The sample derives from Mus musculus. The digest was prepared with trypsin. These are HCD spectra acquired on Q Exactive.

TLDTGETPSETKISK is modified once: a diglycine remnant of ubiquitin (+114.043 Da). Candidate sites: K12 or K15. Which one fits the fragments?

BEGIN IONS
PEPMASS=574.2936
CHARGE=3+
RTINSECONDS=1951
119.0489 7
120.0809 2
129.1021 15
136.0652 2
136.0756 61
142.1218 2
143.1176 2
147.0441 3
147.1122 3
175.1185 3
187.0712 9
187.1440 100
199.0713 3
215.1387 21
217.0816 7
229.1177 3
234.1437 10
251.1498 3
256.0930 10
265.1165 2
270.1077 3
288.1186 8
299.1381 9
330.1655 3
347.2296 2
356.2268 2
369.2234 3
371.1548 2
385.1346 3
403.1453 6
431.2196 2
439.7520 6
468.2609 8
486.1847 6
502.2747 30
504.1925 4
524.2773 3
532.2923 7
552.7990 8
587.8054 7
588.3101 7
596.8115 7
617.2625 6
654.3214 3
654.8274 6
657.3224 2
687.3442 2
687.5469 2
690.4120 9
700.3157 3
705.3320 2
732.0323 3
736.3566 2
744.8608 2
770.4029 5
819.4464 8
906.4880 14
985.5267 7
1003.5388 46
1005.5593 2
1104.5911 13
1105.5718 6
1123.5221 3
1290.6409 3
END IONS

The peptide is TLDTGETPSETK(gg)ISK; the site is K12. Agreement with y1 at 147.1122, y2 at 234.1437 and y3 at 347.2296 is found for K12 but not for K15.

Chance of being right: 0.99
Assignments: 147.1122 y1, 234.1437 y2, 347.2296 y3, 690.4120 y5, 819.4464 y6, 906.4880 y7, 1003.5388 y8, 502.2747 y8^2, 1104.5911 y9, 552.7990 y9^2, 1290.6409 y11, 215.1387 b2, 330.1655 b3, 431.2196 b4, 129.1021 y1-18, 985.5267 y8-18, 687.3442 y12-18^2, 744.8608 y13-18^2, 700.3157 b7-18, 187.1440 a2, 187.0712 int(GE), 199.0713 int(DT-18), 217.0816 int(DT), 229.1177 int(LD), 270.1077 int(TGE-18), 288.1186 int(TGE), 356.2268 int(K(gg)I), 403.1453 int(DTGE), 657.3224 int(PSETK(gg)), 770.4029 int(PSETK(gg)I)